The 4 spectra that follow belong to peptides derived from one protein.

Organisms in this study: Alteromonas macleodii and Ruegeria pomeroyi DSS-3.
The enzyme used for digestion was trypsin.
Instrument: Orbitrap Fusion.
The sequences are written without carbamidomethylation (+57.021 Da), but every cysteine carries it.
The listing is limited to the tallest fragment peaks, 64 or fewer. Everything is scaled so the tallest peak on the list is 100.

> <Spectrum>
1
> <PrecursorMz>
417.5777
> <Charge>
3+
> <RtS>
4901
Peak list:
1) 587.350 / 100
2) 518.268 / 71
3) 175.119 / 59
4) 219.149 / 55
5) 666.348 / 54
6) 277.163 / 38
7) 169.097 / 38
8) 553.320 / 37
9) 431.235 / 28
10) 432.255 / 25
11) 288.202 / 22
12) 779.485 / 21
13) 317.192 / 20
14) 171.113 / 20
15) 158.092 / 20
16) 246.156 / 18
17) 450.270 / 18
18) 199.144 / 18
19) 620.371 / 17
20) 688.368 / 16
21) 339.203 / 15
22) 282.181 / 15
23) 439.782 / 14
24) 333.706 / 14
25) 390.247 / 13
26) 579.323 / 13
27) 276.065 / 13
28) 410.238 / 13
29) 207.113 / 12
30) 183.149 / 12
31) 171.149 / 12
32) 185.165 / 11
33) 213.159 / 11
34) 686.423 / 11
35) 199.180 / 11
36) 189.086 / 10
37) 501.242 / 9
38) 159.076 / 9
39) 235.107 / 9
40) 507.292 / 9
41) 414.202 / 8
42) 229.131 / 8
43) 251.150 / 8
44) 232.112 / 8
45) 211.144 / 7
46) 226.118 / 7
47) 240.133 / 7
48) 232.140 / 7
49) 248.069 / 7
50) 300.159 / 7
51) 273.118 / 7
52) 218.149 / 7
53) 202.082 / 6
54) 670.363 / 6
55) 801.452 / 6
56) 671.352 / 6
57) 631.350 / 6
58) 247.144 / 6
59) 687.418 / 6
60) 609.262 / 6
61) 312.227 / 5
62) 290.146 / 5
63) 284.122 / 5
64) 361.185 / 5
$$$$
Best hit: APIPALGLSNAAR
Estimated confidence: 0.99
Assignments: 175.119 y1, 246.156 y2, 317.192 y3, 431.235 y4, 518.268 y5, 631.350 y6, 688.368 y7, 801.452 y8, 169.097 b2, 282.181 b3, 450.270 b5, 620.371 b7, 158.092 y1-17, 229.131 y2-17, 501.242 y5-17, 670.363 y7-18, 671.352 y7-17, 432.255 b5-18, 273.118 int(SNA), 339.203 int(PALG)

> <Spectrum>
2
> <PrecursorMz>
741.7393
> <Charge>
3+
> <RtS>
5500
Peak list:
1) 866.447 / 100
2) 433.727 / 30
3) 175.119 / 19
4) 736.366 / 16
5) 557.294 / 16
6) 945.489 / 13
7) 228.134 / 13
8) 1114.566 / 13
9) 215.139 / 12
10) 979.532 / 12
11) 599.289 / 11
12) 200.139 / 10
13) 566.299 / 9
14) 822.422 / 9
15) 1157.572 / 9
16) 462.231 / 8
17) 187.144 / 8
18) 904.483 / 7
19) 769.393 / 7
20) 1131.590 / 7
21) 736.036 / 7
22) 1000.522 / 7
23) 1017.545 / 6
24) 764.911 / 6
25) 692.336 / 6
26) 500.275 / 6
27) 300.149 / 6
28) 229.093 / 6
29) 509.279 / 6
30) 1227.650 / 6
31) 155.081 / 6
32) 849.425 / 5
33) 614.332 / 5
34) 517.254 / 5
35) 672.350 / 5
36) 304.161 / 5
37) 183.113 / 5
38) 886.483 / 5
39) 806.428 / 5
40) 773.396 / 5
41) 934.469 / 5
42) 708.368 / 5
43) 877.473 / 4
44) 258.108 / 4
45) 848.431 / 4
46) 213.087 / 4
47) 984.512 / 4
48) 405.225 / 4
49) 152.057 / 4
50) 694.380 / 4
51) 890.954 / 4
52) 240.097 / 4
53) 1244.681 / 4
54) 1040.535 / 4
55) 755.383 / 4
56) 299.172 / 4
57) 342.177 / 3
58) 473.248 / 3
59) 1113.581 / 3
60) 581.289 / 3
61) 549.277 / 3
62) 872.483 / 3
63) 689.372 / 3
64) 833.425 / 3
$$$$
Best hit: QVAPHGVTINNLLPGIHATDR
Estimated confidence: 0.99
Assignments: 175.119 y1, 462.231 y4, 599.289 y5, 300.149 y5(2+), 769.393 y7, 866.447 y8, 433.727 y8(2+), 979.532 y9, 228.134 b2, 299.172 b3, 689.372 b7, 1017.545 b10, 509.279 b10(2+), 1131.590 b11, 566.299 b11(2+), 1244.681 b12, 848.431 y8-18, 849.425 y8-17, 672.350 b7-17, 773.396 b8-17, 886.483 b9-17, 1000.522 b10-17, 500.275 b10-18(2+), 1113.581 b11-18, 1114.566 b11-17, 557.294 b11-18(2+), 1227.650 b12-17, 614.332 b12-17(2+), 872.483 b17-18(2+), 200.139 a2, 155.081 int(PG), 187.144 int(TI-28), 215.139 int(TI), 229.093 int(NN), 342.177 int(INN), 405.225 int(VAPH)

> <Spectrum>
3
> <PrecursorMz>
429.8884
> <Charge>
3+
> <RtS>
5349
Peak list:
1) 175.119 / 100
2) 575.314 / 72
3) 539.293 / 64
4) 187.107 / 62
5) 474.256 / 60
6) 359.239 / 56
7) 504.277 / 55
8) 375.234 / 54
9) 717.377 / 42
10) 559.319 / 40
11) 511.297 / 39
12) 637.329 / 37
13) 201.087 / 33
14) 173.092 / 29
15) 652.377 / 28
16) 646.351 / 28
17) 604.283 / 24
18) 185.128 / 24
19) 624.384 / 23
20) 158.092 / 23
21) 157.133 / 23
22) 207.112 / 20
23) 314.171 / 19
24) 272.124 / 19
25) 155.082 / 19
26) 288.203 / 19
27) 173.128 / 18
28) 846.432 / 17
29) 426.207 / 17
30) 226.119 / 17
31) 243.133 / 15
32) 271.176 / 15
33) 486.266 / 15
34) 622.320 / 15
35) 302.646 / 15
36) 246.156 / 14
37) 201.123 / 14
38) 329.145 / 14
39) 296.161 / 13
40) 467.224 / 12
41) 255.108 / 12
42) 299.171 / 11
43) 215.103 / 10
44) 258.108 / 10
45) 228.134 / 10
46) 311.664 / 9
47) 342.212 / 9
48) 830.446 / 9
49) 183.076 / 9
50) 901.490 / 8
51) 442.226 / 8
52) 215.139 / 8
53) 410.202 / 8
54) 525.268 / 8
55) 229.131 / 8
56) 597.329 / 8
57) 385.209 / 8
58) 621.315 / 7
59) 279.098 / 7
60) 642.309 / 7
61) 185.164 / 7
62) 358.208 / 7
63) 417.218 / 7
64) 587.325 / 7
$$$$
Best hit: GAEALEAAAESIR
Estimated confidence: 0.99
Assignments: 175.119 y1, 288.203 y2, 375.234 y3, 504.277 y4, 575.314 y5, 646.351 y6, 846.432 y8, 258.108 b3, 329.145 b4, 442.226 b5, 642.309 b7, 158.092 y1-17, 271.176 y2-17, 358.208 y3-17, 486.266 y4-18, 272.124 int(AEA), 296.161 int(EAL-18), 314.171 int(EAL), 385.209 int(AEAL)
Probable second peptide in the scan: DRPGLLYDLAR [z=3] - 246.156 y2, 359.239 y3, 426.207 b4, 539.293 b5, 637.329 y5, 652.377 b6

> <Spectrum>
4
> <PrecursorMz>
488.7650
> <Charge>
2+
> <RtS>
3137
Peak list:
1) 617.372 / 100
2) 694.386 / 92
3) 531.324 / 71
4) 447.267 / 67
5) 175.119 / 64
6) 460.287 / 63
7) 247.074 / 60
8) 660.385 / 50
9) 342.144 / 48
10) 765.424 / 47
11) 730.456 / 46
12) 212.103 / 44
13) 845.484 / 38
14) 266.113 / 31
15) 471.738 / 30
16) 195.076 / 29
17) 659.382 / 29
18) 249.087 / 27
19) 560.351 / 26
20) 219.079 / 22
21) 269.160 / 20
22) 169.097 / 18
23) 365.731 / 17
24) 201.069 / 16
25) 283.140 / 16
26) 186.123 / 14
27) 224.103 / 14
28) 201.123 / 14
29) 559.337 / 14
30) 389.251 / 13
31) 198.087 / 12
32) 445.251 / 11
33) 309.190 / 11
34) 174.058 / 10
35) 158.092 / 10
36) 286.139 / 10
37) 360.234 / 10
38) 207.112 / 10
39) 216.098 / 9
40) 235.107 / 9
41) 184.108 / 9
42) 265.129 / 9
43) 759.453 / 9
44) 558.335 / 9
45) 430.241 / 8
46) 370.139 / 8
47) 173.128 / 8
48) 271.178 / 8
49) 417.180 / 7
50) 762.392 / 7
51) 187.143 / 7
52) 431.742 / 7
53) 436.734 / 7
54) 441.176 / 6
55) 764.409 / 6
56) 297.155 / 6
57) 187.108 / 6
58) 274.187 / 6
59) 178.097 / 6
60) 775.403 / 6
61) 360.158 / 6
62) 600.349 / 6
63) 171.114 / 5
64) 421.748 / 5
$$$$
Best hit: MDLGISGKR
Estimated confidence: 0.99
Assignments: 175.119 y1, 360.234 y3, 447.267 y4, 560.351 y5, 617.372 y6, 309.190 y6(2+), 730.456 y7, 365.731 y7(2+), 845.484 y8, 247.074 b2, 360.158 b3, 417.180 b4, 158.092 y1-17, 430.241 y4-17, 600.349 y6-17, 342.144 b3-18, 219.079 a2, 286.139 int(DLG)
Probable second peptide in the scan: GGTVTLNGVR [z=2] - 216.098 b3, 274.187 y2, 445.251 y4, 558.335 y5, 659.382 y6

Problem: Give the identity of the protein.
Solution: Oxidoreductase, short chain dehydrogenase/reductase family (SPO2692, Q5LQ04, Ruegeria pomeroyi).

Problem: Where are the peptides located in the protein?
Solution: MDLGISGKR (1-9), GAEALEAAAESIR (40-52), APIPALGLSNAAR (145-157), QVAPHGVTINNLLPGIHATDR (170-190).

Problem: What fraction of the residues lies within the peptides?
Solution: The sequence coverage is 56 of 259 residues, equal to 22%.